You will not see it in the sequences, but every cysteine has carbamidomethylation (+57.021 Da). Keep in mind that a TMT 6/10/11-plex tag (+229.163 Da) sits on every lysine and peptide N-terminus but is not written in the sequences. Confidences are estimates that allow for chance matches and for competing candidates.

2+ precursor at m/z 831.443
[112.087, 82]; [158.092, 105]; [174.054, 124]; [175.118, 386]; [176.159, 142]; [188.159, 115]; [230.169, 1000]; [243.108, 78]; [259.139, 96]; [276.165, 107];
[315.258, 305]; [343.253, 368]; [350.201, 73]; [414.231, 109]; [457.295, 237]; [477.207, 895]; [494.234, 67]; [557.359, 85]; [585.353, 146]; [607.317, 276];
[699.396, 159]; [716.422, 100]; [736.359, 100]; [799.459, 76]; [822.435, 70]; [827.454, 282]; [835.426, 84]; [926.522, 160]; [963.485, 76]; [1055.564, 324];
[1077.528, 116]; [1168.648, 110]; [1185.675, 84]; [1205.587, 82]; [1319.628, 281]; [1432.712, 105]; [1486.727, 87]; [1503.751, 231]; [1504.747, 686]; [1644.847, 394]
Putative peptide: LNQNQVEIW[Dioxidation]TR, 90%
PTMs: dioxidation on W9
Chemical formula: C69[13C]4H117N20[15N]O23
Share of listed intensity explained: 73%
From protein: EGF-like domain-containing protein (NEMVEDRAFT_v1g182469, A7RVN4)
Position in protein: 514-524
Neutral mass: 1660.871 Da
Order not shown by the fragments: none
Matched peaks:
[112.087, 82] imm. R-NH3; [158.092, 105] y1-NH3; [174.054, 124] ?; [175.118, 386] y1; [176.159, 142] ?; [188.159, 115] ?; [230.169, 1000] tag ion; [243.108, 78] internal-NQ; [259.139, 96] y2-NH3; [276.165, 107] y2;
[315.258, 305] a1; [343.253, 368] b1; [350.201, 73] ?; [414.231, 109] ?; [457.295, 237] b2; [477.207, 895] y3-NH3; [494.234, 67] y3; [557.359, 85] a3; [585.353, 146] b3; [607.317, 276] y4;
[699.396, 159] b4; [716.422, 100] ?; [736.359, 100] y5; [799.459, 76] a5; [822.435, 70] precursor-H2O(2+); [827.454, 282] b5; [835.426, 84] y6; [926.522, 160] b6; [963.485, 76] y7; [1055.564, 324] b7;
[1077.528, 116] y8; [1168.648, 110] b8; [1185.675, 84] ?; [1205.587, 82] y9; [1319.628, 281] y10; [1432.712, 105] ?; [1486.727, 87] ?; [1503.751, 231] ?; [1504.747, 686] ?; [1644.847, 394] ?

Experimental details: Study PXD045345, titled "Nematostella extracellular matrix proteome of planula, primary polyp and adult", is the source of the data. Sample: Nematostella vectensis. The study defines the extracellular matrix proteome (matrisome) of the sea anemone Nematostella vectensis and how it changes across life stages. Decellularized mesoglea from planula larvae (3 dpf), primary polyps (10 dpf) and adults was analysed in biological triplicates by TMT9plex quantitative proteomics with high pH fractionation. Sample details: material: decellularized mesoglea (extracellular matrix). Cleavage enzyme: trypsin. The mass spectrometer was Q Exactive.